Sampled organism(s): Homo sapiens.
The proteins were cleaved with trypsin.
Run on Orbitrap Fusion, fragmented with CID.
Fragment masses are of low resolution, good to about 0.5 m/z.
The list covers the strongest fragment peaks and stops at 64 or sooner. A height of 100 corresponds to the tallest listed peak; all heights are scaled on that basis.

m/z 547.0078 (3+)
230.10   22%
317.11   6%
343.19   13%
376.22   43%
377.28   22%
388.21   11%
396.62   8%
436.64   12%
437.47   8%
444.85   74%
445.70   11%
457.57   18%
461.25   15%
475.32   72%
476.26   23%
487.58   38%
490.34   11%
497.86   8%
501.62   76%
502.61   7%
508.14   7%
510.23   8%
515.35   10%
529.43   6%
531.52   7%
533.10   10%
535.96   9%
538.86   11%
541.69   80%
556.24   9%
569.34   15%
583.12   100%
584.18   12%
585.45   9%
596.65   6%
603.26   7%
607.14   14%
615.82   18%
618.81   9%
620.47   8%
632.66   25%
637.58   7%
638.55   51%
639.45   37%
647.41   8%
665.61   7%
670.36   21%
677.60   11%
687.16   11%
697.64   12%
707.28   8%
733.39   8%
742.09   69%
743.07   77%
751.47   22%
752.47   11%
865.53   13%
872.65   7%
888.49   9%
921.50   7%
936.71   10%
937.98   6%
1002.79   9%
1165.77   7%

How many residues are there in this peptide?
9 residues long.

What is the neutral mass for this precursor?
The calculation (m/z − 1.00728) × 3 returns 1638.002 Da.

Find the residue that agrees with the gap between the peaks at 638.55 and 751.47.
It works out to 112.92, which fits leucine or isoleucine (L/I) (residue mass 113.08).

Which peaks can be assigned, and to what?
376.22 is y1 +K(+229.16), 475.32 is y2 +V, 638.55 is y3 +Y, 751.47 is y4 +I, 865.53 is y5 +N, 388.21 is b4 2+, 888.49 is b5 +N, 444.85 is b5 2+, 501.62 is b6 2+ +I, 583.12 is b7 2+ +Y, 632.66 is b8 2+ +V, 620.47 is y3-H2O, 515.35 is b2-H2O, 476.26 is y2 isotope, 752.47 is y4 isotope

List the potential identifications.
- (+229.16)-RFQINIYVK(+229.16), high

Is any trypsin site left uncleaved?
Total missed: 1 (after R1).

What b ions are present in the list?
b4, b5, b6, b7 and b8.

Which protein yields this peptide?
Lysosome membrane protein 2 (SCARB2, Q14108), residues 382 to 390.